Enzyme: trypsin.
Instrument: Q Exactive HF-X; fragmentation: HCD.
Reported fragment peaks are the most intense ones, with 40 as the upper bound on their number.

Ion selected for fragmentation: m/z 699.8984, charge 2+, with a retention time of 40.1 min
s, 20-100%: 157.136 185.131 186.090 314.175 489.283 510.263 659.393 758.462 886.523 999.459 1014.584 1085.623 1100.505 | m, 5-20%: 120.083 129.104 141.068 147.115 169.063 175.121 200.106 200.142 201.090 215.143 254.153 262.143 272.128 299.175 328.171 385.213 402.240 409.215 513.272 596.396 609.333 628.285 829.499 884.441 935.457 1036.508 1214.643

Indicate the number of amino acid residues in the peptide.
14 residues long.

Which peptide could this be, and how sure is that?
{"IAEAQGAVGLTVNR": 0.99}

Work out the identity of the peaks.
  175.121 y1
  489.283 y4
  659.393 y6
  758.462 y7
  829.499 y8
  886.523 y9
  1014.584 y10
  1085.623 y11
  185.131 b2
  314.175 b3
  385.213 b4
  513.272 b5
  157.136 a2
  186.090 internal QG
  200.106 internal AQ
  201.090 internal AE
  215.143 internal LT
  272.128 internal AEA

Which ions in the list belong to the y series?
y1, y4, y6, y7, y8, y9, y10 and y11.

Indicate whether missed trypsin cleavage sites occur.
The peptide contains none.

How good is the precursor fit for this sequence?
Calculated m/z: 699.8886; error: +14.0 ppm.

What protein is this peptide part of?
Pyruvate oxidase (C122C_0656, A0ABM9V149, Leuconostoc gasicomitatum), residues 504 to 517.